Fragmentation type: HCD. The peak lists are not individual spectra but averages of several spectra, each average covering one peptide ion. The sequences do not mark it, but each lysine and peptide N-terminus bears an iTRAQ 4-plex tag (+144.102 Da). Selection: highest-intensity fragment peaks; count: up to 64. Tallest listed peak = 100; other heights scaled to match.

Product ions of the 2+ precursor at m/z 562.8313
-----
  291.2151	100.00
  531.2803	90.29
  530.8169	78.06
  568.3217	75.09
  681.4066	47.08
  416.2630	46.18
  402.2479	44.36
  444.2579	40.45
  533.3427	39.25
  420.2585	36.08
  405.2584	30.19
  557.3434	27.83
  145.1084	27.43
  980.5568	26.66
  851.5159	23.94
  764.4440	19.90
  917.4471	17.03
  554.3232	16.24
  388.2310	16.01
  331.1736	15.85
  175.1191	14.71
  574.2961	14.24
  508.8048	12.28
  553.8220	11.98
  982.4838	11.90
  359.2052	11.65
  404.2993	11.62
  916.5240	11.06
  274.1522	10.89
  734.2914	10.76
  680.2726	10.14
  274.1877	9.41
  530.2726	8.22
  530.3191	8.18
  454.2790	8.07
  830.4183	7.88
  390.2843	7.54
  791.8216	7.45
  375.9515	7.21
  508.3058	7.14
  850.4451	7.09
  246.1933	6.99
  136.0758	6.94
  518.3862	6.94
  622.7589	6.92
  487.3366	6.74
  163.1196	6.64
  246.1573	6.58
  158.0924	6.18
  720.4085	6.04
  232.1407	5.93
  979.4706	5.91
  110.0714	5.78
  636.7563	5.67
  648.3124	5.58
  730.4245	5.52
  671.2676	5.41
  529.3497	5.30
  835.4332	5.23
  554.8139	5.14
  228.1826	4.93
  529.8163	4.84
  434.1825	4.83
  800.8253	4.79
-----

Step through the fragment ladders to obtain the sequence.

The 2+ precursor ion, m/z 562.8313, has neutral mass 1123.648 Da.

y series (read from the C-terminus; start 19.018, water plus a proton):
y1 291.2151: +272.1973 = K(+144.10)
y2 405.2584: +114.0433 = N
y3 568.3217: +163.0633 = Y
y4 681.4066: +113.0849 = L/I
y6 851.5159: +170.1093 = a gap, perhaps A + V, or G + L/I
From the final y ion to the whole peptide (MH+): 273.14 = E with the terminal +144.10

Series: b; read from: N-terminus; start: a proton (1.007):
b1 274.1522: +273.1449 = E with the terminal +144.10
b2 331.1736: +57.0214 = G
b3 444.2579: +113.0843 = L/I
b4 557.3434: +113.0855 = L/I
b5 720.4085: +163.0651 = Y
Delta (MH+ - H2O - last b): 386.24 = a gap, perhaps K(+144.10) + N

Answer: the peptide is EGIIYNK, with calculated mass 1123.648 Da. These steps cannot tell L from I.

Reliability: confident, 99%
What each peak is: 291.2151 [y1]; 405.2584 [y2]; 568.3217 [y3]; 681.4066 [y4]; 851.5159 [y6]; 274.1522 [b1]; 331.1736 [b2]; 444.2579 [b3]; 557.3434 [b4]; 720.4085 [b5]; 274.1877 [y1-17]; 388.2310 [y2-17]; 246.1573 [a1]; 416.2630 [a3]; 529.3497 [a4]; 553.8220 [precursor-18^2]; 554.3232 [precursor-17^2]; 136.0758 [Imm-Y]; 145.1084 [tag ion]